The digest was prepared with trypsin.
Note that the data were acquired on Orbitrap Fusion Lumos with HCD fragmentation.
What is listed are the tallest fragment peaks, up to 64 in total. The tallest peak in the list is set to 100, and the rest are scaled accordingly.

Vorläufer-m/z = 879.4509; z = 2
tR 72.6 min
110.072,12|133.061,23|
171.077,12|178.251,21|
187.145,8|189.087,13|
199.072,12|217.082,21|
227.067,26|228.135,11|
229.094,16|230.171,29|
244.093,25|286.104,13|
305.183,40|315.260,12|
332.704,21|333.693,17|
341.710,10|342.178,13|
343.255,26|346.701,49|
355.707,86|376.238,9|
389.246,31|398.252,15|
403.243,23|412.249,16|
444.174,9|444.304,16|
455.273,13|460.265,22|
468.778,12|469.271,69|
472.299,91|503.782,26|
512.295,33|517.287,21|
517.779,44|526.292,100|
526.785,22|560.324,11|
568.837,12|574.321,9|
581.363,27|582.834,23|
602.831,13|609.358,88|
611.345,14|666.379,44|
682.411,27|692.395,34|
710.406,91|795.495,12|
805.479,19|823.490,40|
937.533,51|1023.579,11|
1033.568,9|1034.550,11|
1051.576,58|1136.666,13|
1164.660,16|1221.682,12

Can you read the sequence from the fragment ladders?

Precursor m/z 879.4509 at 2+ works out to 1756.887 Da neutral mass.

b series | from N-terminus | start H+ (1.007):
b1 343.255: +342.248 = L/I with the terminal +229.16
b2 472.299: +129.044 = E
b3 609.358: +137.059 = H
b4 710.406: +101.048 = T
b5 823.490: +113.084 = L/I
b6 937.533: +114.043 = N
b7 1051.576: +114.043 = N
b8 1164.660: +113.084 = L/I
b9 1221.682: +57.022 = G
(MH+ - H2O) less the final b ion: 518.20 = a stretch of undetermined residues

Together the steps give [TMT6plex]-LEHTLNNLG<518.20>, with each open stretch written as its mass. I and L are not distinguished.

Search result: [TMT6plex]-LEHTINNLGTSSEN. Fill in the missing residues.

- TSSEN: calculated 518.197, observed 518.20
Total: 1756.879 Da calculated, 1756.887 Da from the precursor.

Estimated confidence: confident
Peaks accounted for:
110.072 → Imm-H
133.061 → y1
171.077 → int TS-H2O
189.087 → int TS
199.072 → int SE-H2O
217.082 → int SE
228.135 → int IN
229.094 → int NN
230.171 → whole tag
244.093 → y2-H2O
315.260 → a1
342.178 → int INN
343.255 → b1
444.304 → a2
472.299 → b2
517.287 → b7-H2O 2+
517.779 → b7-NH3 2+
526.292 → b7 2+
574.321 → b8-NH3 2+
581.363 → a3
582.834 → b8 2+
602.831 → b9-NH3 2+
609.358 → b3
611.345 → b9 2+
682.411 → a4
692.395 → b4-H2O
710.406 → b4
795.495 → a5
805.479 → b5-H2O
823.490 → b5
937.533 → b6
1023.579 → a7
1033.568 → b7-H2O
1034.550 → b7-NH3
1051.576 → b7
1136.666 → a8
1164.660 → b8
1221.682 → b9